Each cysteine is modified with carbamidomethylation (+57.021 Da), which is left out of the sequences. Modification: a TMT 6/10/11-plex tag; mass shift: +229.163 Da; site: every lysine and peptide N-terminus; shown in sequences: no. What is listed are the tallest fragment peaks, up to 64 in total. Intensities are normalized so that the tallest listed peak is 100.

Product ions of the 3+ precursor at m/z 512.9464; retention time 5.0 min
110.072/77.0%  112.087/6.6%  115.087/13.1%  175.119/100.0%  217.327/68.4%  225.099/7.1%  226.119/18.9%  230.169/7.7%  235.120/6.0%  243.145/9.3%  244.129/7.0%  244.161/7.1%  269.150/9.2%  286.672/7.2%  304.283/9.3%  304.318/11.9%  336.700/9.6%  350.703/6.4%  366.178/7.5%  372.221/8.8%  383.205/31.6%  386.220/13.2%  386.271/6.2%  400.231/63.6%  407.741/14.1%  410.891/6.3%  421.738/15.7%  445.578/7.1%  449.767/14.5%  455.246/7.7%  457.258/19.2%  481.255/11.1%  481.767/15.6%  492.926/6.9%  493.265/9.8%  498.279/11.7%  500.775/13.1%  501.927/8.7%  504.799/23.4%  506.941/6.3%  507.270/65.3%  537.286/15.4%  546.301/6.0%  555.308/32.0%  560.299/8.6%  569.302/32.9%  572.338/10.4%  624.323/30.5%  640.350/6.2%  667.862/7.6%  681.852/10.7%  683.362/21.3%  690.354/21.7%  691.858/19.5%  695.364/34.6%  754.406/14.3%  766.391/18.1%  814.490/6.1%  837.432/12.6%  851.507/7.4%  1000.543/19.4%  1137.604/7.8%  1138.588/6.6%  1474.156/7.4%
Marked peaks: {"y1": 175.12, "y3": 400.23, "y4": 537.29, "y4++": 269.15, "y5": 624.32, "y6": 695.36, "y7": 766.39, "y8": 837.43, "b1": 386.27, "b3": 572.34, "b3++": 286.67, "b4++": 350.70, "b5++": 386.22, "b6++": 421.74, "b7++": 457.26, "b8": 1000.54, "b8++": 500.78, "b9": 1137.60, "b9++": 569.30, "b11++": 681.85, "y3-NH3": 383.21, "b3-NH3": 555.31, "b4-NH3": 683.36, "b5-NH3": 754.41, "b9-H2O++": 560.30, "p-H2O+++": 506.94, "p-NH3+++": 507.27, "internal SH": 225.10, "internal PQ": 226.12, "internal HP": 235.12, "imm(H)": 110.07, "imm(R-NH3)": 112.09, "tag ion": 230.17}
Sequences that fit:
* REGQAAASHPQR (0.99)
Formula: C60[13C]4H106N23[15N]O20
Calculated monoisotopic mass: 1535.8120 Da
Cleavages seen: 9 of 11
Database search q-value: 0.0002
Precursor neutral mass: 1535.817 Da
Order not fixed by the main ion series: E2-G3, P10-Q11

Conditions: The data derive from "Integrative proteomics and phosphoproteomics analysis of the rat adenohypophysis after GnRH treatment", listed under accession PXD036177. Source species: Rattus norvegicus. Sample details: material: adenohypophysis; multiplexed conditions: negative control and GnRH (gonadorelin) treated. Digest: trypsin. MS instrument: Q Exactive HF | fragmentation: HCD.